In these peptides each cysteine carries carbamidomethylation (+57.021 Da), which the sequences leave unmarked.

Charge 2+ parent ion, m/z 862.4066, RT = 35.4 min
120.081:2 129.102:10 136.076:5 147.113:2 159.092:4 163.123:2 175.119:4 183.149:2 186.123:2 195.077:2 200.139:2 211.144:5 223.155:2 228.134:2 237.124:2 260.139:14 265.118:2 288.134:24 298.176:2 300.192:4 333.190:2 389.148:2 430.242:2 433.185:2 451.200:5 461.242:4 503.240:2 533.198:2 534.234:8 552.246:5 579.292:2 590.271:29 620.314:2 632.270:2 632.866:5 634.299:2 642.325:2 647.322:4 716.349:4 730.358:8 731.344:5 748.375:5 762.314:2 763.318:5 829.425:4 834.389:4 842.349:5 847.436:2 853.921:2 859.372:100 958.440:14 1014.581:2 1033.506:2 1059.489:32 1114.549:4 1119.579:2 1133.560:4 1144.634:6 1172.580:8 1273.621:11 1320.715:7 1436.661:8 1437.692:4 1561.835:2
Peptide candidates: {"TWYTLTVPGDSPCAR": "confident, 99%"}
Modified residues: only the fixed ones
Elemental formula: C76H114N20O24S
Calculated monoisotopic mass: 1722.8036 Da
Precursor mass error: -2.8 ppm
Share of listed intensity explained: 67%
Protein match: Rab9 effector protein with kelch motifs (RABEPK, Q7Z6M1)
Protein's organism: Homo sapiens
Precursor neutral mass: 1722.799 Da
Order not fixed by the main ion series: T1-W2, G9-D10, P12-A14
Marked peaks:
mz,ion
136.076,imm. Y
159.092,imm. W
175.119,y(1)
237.124,YT-CO internal
260.139,a(2)
265.118,YT internal
288.134,b(2)
298.176,TVP internal
433.185,b(3)-H2O
451.200,b(3)
503.240,y(4)
534.234,b(4)-H2O
552.246,b(4)
590.271,y(5)
647.322,b(5)-H2O
762.314,y(7)
842.349,y(8)-NH3
847.436,b(7)-H2O
859.372,y(8)
958.440,y(9)
1059.489,y(10)
1172.580,y(11)
1273.621,y(12)

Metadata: The biological source of the sample is Homo sapiens. Recorded for this sample: run type: fraction series; strain: Hep3B; material: cells; health: hepatocellular carcinoma; method: Q Exactive, data-dependent LC-MS/MS; fraction: fraction 10. MS2 fragmentation method: HCD.